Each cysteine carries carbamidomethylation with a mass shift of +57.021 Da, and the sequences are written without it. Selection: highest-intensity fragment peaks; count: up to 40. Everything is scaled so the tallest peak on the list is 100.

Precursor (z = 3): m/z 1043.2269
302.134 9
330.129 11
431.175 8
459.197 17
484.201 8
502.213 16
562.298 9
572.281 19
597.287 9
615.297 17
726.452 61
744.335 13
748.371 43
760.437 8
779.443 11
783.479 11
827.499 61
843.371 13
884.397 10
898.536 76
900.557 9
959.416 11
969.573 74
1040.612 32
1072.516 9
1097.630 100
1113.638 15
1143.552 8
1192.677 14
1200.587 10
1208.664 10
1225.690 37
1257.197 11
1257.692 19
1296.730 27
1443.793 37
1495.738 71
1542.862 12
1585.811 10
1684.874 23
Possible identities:
* TAEEALESAGLASNKLVFAQGAAATPVELLR, 99%
PTMs: none
Molecular formula: C137H227N37O46
Calculated monoisotopic mass: 3126.6561 Da
Organism: Nasonia vitripennis
Measured neutral mass: 3126.659 Da
Order not shown by the fragments: T1-E3, S8-A9, G10-L11, S13-L16, P26-R31
Annotated peaks:
726.452  y6
827.499  y7
898.536  y8
969.573  y9
1040.612  y10
1097.630  y11
1225.690  y12
1296.730  y13
1443.793  y14
1542.862  y15
1113.638  y22 2+
1192.677  y24 2+
1257.197  y25 2+
302.134  b3
431.175  b4
502.213  b5
615.297  b6
744.335  b7
1072.516  b11
1143.552  b12
1585.811  b16
1684.874  b17
1208.664  y12-NH3
484.201  b5-H2O
597.287  b6-H2O
884.397  b9-H2O
330.129  int(AEE)
1257.692  y25 2+ iso1

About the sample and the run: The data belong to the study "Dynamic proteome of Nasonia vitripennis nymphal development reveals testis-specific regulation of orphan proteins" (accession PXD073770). The sample comes from Nasonia vitripennis. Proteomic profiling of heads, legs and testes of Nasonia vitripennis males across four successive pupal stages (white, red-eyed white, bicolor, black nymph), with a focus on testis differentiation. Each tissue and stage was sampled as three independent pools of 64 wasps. The sample was digested using trypsin. Instrument used: Q Exactive HF.